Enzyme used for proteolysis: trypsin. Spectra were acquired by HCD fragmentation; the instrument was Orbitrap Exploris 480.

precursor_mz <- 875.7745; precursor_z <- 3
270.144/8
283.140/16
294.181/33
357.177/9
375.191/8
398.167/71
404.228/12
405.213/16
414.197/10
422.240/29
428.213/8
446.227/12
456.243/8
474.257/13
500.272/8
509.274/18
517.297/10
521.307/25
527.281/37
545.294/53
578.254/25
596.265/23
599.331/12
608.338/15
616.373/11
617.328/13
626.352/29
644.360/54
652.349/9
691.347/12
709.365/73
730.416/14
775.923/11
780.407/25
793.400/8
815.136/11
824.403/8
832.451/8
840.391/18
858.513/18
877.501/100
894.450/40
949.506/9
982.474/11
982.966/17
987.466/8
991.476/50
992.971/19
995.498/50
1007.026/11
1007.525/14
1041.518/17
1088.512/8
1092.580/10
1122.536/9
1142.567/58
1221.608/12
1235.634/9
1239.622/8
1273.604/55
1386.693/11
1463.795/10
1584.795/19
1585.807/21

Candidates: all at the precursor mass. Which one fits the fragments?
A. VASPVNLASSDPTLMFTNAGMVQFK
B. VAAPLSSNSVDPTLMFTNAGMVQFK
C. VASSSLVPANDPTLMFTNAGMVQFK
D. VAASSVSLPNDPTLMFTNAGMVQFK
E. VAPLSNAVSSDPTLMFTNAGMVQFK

Best fit: C
Matched b and y ions stand at 14 for A, 15 for B, 17 for C, 14 for D and 14 for E.

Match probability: 99%
Marked peaks: y2 = 294.18, y3 = 422.24, y4 = 521.31, y5 = 652.35, y6 = 709.37, y7 = 780.41, y8 = 894.45, y9 = 995.50, y10 = 1142.57, y11 = 1273.60, y12 = 1386.69, y14 = 1584.80, y18^2+ = 991.48, b6 = 545.29, b7 = 644.36, b11 = 1041.52, b13 = 1239.62, y3-18 = 404.23, y3-17 = 405.21, y18-18^2+ = 982.47, y18-17^2+ = 982.97, b5-18 = 414.20, b6-18 = 527.28, b7-18 = 626.35, b13-18 = 1221.61, a6 = 517.30, internal PAN = 283.14, internal SSSL = 375.19, internal PAND = 398.17, internal PANDPT = 596.27, internal PTLMFT = 691.35, y14 isotope = 1585.81